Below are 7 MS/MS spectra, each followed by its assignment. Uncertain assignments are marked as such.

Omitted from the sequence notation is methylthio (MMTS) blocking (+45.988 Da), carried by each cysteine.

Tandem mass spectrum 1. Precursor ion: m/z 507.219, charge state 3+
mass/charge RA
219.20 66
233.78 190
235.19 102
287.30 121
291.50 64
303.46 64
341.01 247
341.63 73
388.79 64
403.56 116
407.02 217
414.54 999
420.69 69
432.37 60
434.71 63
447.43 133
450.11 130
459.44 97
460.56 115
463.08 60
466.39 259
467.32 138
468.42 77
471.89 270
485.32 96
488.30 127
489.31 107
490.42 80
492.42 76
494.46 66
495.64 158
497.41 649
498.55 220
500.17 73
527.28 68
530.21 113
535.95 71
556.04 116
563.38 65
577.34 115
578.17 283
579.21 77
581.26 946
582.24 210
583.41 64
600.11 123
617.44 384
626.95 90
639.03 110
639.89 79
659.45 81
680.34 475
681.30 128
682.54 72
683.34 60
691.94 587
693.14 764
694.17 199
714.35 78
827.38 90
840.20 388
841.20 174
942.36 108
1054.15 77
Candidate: no reliable match

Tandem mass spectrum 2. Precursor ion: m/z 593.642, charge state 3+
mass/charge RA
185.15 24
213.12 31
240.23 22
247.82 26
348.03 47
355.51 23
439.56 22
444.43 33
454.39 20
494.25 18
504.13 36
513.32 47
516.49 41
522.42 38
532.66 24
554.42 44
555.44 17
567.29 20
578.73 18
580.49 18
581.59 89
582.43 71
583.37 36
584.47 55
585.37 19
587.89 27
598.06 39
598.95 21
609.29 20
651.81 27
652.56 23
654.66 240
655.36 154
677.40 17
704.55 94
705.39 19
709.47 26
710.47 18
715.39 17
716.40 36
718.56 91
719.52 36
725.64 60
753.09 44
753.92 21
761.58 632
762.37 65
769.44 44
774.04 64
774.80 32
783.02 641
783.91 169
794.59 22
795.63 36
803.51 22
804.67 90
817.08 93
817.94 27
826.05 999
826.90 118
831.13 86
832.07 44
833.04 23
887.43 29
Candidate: KENVLMQLEAEYRR
Assignment confidence: high, 90%
Calculated monoisotopic mass: 1777.9145 Da
Intensity explained: 42%
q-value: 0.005
Residues the ladder does not order: M6-R14
Fragment ions:
b2-H2O	240.23
b5	584.47
b5 isotope	585.37
y10++	654.66
y11++	704.55
y12++	761.58
y13-H2O++	817.08
y13++	826.05

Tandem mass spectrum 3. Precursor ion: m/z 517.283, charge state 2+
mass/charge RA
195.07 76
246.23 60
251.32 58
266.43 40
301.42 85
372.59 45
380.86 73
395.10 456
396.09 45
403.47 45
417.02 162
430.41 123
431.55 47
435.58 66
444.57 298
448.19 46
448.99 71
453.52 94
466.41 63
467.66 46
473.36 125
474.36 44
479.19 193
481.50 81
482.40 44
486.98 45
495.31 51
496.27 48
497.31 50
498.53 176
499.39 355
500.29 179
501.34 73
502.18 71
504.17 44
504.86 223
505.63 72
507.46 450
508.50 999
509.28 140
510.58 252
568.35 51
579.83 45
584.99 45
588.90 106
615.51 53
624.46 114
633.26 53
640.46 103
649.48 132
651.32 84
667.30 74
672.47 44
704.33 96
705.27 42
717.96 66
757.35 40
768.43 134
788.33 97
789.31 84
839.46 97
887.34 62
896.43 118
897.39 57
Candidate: HGATVANHVK
Assignment confidence: very high, 98%
Calculated monoisotopic mass: 1032.5465 Da
Intensity explained: 37%
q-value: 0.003
Residues the ladder does not order: none
Fragment ions:
b2	195.07
y2	246.23
b8++	395.10
b5-H2O	448.19
b5	466.41
y4-H2O	479.19
y4	497.31
p-H2O++	508.50
y5	568.35
b7-H2O	633.26
b7	651.32
y6	667.30
y7	768.43
b8	788.33
y8	839.46
b9	887.34
y9	896.43
y9 isotope	897.39

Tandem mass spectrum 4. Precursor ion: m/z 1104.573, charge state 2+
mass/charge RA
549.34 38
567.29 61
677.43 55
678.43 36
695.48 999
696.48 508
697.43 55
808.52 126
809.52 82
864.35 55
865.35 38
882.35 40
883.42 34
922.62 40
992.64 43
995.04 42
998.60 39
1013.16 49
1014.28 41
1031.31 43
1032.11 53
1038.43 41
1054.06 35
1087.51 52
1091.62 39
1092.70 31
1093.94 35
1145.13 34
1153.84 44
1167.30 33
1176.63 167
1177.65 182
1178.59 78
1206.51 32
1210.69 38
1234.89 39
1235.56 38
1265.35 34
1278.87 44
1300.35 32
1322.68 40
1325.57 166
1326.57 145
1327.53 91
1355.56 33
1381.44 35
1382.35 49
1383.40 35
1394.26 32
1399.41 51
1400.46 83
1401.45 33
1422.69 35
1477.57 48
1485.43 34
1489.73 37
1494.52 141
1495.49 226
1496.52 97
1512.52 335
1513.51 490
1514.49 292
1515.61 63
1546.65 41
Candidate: unknown

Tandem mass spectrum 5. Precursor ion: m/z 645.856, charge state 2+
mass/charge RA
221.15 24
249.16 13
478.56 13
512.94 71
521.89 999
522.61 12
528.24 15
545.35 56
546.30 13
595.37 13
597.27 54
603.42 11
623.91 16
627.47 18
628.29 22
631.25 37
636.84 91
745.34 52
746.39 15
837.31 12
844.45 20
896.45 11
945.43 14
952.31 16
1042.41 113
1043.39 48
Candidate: TFPTVNPTTGKK
Assignment confidence: very high, 99%
Calculated monoisotopic mass: 1289.6980 Da
Intensity explained: 83%
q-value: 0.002
Residues the ladder does not order: T1-F2, P3-T4, P7-K12
Fragment ions:
a2	221.15
y10-H2O++	512.94
y10++	521.89
y6	631.25
p-H2O++	636.84
y7	745.34
y7 isotope	746.39
y8	844.45
y10	1042.41
y10 isotope	1043.39

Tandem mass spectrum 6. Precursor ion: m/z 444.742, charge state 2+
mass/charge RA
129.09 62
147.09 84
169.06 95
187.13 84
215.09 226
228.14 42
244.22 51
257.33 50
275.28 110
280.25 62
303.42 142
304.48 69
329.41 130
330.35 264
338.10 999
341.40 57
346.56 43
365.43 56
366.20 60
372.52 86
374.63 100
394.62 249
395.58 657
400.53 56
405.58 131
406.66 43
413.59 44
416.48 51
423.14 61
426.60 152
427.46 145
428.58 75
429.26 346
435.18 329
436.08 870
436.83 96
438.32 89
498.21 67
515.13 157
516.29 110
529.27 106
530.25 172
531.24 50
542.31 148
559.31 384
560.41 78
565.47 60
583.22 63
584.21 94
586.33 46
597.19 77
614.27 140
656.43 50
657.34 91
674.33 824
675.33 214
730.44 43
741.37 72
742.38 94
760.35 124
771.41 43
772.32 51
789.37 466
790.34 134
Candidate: VDDNAVKK
Assignment confidence: high, 95%
Calculated monoisotopic mass: 887.4712 Da
Intensity explained: 60%
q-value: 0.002
Residues the ladder does not order: N4-A5
Fragment ions:
y1-H2O	129.09
y1	147.09
a2	187.13
b2	215.09
y2	275.28
y5++	280.25
y6++	338.10
y7++	395.58
p-H2O++	436.08
b5-NH3	498.21
b5	515.13
y5-NH3	542.31
y5	559.31
y5 isotope	560.41
b6-NH3	597.19
b6	614.27
y6-H2O	656.43
y6-NH3	657.34
y6	674.33
y6 isotope	675.33
b7	742.38
y7-H2O	771.41
y7-NH3	772.32
y7	789.37
y7 isotope	790.34

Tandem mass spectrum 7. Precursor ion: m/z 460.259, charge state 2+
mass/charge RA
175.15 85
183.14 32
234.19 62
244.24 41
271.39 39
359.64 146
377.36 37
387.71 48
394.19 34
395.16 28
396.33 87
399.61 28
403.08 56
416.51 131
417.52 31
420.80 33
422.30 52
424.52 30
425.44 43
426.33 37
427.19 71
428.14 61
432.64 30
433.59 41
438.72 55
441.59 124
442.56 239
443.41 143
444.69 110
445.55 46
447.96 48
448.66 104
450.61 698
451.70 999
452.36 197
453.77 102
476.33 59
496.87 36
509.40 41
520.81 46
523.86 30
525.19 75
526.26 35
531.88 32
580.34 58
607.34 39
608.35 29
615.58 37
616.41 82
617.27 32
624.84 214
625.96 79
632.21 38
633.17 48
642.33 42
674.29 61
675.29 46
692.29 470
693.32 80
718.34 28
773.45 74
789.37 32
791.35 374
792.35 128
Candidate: QVTLTTEK
Assignment confidence: low, 45%
Other possibilities: KVM(+15.99)EQIR - very low, 5%
Fragment ions, taking the likeliest candidate:
y7++	396.33
p-H2O++	451.70
b5-H2O	525.19
a6	616.41
y6-H2O	674.29
y6	692.29
y6 isotope	693.32
y7	791.35
y7 isotope	792.35

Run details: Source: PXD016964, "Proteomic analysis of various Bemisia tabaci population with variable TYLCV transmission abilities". The sample derives from Bemisia tabaci. Whole-body proteomes of nine laboratory-reared whitefly populations from two cryptic species (MEAM1 and MED) differing in their ability to transmit Tomato yellow leaf curl virus were compared. The aim was to find insect and bacterial symbiont proteins associated with efficient virus transmission, with three biological and three technical replicates per population. Sample conditions: material: whole adult insects; medium: cotton seedlings. Digestion of the proteins employed trypsin. Instrument = LTQ Orbitrap Velos. MS2 resolution: low (0.5 m/z tolerance).